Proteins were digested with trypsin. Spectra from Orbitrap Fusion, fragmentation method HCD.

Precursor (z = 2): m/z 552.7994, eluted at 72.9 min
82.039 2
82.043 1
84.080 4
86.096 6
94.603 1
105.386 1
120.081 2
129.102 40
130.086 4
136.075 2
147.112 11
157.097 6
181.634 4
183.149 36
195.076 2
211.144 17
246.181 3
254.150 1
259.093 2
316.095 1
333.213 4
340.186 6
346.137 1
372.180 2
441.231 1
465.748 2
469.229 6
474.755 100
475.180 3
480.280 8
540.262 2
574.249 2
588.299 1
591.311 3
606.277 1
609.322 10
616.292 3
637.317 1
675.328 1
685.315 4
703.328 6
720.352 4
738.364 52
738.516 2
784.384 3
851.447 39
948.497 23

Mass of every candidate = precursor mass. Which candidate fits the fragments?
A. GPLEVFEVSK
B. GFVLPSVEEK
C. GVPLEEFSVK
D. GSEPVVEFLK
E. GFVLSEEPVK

C (GVPLEEFSVK). In terms of matched b and y ions, the counts are 3 for A, 1 for B, 11 for C, 1 for D and 2 for E.

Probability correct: 0.99
Fragment assignments: 147.112 -> y1+, 246.181 -> y2+, 333.213 -> y3+, 480.280 -> y4+, 609.322 -> y5+, 738.364 -> y6+, 851.447 -> y7+, 948.497 -> y8+, 474.755 -> y8++, 157.097 -> b2+, 254.150 -> b3+, 130.086 -> y1-NH3+, 591.311 -> y5-H2O+, 720.352 -> y6-H2O+, 465.748 -> y8-H2O++, 129.102 -> a2+, 183.149 -> internal-PL-CO, 211.144 -> internal-PL, 259.093 -> internal-EE, 340.186 -> internal-PLE, 469.229 -> internal-PLEE, 616.292 -> internal-PLEEF, 703.328 -> internal-PLEEFS, 84.080 -> immonium K-NH3, 86.096 -> immonium L/I, 120.081 -> immonium F